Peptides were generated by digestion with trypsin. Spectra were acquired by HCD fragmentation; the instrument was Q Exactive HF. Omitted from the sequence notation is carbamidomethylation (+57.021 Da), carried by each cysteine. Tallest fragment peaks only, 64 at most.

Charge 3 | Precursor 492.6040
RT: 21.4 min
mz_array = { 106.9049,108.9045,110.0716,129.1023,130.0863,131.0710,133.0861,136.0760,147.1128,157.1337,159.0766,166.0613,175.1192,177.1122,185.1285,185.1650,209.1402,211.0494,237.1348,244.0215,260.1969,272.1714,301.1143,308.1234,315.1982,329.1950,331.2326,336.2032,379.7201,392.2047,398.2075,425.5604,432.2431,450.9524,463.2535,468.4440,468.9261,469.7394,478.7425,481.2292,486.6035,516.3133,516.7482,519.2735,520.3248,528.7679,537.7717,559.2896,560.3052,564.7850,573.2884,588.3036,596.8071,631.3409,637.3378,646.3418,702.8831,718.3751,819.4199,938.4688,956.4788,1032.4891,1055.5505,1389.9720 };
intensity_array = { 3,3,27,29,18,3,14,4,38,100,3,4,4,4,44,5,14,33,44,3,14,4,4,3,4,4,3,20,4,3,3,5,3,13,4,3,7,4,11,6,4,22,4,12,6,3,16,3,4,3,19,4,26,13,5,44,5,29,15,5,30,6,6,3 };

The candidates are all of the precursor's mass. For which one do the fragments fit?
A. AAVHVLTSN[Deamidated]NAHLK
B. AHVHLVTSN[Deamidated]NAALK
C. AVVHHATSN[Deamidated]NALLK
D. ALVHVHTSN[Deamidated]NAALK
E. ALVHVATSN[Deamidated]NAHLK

D, ALVHVHTSN[Deamidated]NAALK. How many b and y ions does each candidate match? 3 for A, 12 for B, 5 for C, 19 for D and 10 for E.

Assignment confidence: very likely, 95%
Fragment assignments: a2 at 157.1337, b2 at 185.1285, int. VH at 237.1348, y12²⁺ at 646.3418, y1 at 147.1128, y9 at 956.4788, y7 at 718.3751, y1-H2O at 129.1023, imm. H at 110.0716, y11²⁺ at 596.8071, y5 at 516.3133, int. VHV at 336.2032, b11²⁺ at 573.2884, y1-NH3 at 130.0863, b10²⁺ at 537.7717, y8 at 819.4199, y2 at 260.1969, int. VH-CO at 209.1402, y6 at 631.3409, y10-H2O²⁺ at 519.2735, y9²⁺ at 478.7425, y13³⁺ at 468.9261, y10 at 1055.5505, b5 at 520.3248, y12-H2O²⁺ at 637.3378, y9-H2O at 938.4688, y13²⁺ at 702.8831, b7²⁺ at 379.7201, int. N[Deamidated]NA at 301.1143, b6²⁺ at 329.1950, precursor-H2O³⁺ at 486.6035, y9-H2O²⁺ at 469.7394, y3 at 331.2326, y11³⁺ at 398.2075, b10-H2O²⁺ at 528.7679